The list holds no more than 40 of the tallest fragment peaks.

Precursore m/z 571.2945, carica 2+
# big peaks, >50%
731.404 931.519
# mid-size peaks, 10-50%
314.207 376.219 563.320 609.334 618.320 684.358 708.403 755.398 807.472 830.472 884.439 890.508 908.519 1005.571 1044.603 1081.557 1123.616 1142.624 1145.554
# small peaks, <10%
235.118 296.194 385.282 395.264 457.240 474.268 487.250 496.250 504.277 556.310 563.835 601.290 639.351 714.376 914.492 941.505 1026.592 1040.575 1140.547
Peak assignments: 684.358 = y5 | 755.398 = y6 +A | 884.439 = y7 +E
Likeliest peptide: ASVEALVC(+57.02)HR
Confidence: likely, 65%
Alternative assignments: -
Precursor neutral mass: 1140.574 Da

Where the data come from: Sample organism: Mus musculus. The peptides result from digestion with trypsin. Run on timsTOF Pro. Processing: isotope clusters collapsed and converted to charge 1; other peaks left as measured.